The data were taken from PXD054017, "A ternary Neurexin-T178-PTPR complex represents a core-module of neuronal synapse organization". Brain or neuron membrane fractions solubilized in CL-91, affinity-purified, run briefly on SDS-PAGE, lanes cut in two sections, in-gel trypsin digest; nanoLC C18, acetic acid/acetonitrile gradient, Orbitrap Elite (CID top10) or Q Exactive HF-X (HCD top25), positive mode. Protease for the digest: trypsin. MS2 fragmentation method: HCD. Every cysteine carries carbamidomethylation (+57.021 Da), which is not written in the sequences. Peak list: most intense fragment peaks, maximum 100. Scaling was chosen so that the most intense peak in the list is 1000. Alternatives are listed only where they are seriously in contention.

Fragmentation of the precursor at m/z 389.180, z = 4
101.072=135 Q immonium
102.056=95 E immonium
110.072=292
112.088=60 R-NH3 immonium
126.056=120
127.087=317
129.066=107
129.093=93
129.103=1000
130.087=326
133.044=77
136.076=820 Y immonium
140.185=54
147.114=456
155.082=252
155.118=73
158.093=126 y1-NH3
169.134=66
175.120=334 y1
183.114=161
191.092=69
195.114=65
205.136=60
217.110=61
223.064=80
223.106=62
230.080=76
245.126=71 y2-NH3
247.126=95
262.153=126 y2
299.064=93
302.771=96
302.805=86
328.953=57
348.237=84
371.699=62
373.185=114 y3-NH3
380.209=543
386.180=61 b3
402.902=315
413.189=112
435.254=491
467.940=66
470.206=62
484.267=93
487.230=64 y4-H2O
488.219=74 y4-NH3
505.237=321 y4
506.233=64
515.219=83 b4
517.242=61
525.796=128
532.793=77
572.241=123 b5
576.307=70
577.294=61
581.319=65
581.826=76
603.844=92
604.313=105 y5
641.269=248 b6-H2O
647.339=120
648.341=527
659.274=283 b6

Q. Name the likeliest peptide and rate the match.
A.
  NRDEGSYQVDQSR, 99%

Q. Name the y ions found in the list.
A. y1, y2, y4 and y5.

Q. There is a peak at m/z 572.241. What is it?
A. The identity of the m/z 572.241 peak is b5: the first 5 residues (NRDEG), charge 1+.